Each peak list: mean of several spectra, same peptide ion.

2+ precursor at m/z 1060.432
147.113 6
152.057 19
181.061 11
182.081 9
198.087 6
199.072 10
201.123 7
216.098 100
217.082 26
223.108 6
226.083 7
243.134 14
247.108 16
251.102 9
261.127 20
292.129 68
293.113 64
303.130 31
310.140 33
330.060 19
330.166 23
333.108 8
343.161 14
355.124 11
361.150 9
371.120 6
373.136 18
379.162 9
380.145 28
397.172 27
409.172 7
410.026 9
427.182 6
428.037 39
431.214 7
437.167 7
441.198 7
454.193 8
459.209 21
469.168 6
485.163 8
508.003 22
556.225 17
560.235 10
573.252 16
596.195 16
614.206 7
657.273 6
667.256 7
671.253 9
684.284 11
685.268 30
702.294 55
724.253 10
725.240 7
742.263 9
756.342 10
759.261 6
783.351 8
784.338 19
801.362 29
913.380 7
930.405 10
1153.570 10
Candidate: TDIENEVEQNDDGTYSQY
Probability correct: 0.99
Mods: none
Elemental formula: C87H126N22O40
Share of listed intensity explained: 68%
Taxon: Escherichia coli
Order not shown by the fragments: T1-D2, Q9-T14
Explained peaks: y1 182.081 | int. SQ-H2O 198.087 | b2-H2O 199.072 | int. SQ 216.098 | b2 217.082 | int. YS-CO 223.108 | int. IE 243.134 | int. YS 251.102 | y2-H2O 292.129 | y2-NH3 293.113 | y2 310.140 | b3 330.166 | int. NEV 343.161 | int. ENE-H2O 355.124 | int. ENE 373.136 | y3-H2O 379.162 | y3-NH3 380.145 | y3 397.172 | int. GTYS 409.172 | a4 431.214 | int. DGTY 437.167 | b4-H2O 441.198 | b4 459.209 | b5-NH3 556.225 | y4 560.235 | b5 573.252 | b6-H2O 684.284 | b6-NH3 685.268 | b6 702.294 | b7-H2O 783.351 | b7-NH3 784.338 | b7 801.362 | b8-NH3 913.380 | b8 930.405

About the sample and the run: The sample was obtained from Escherichia coli. For these spectra the fragmentation method was HCD.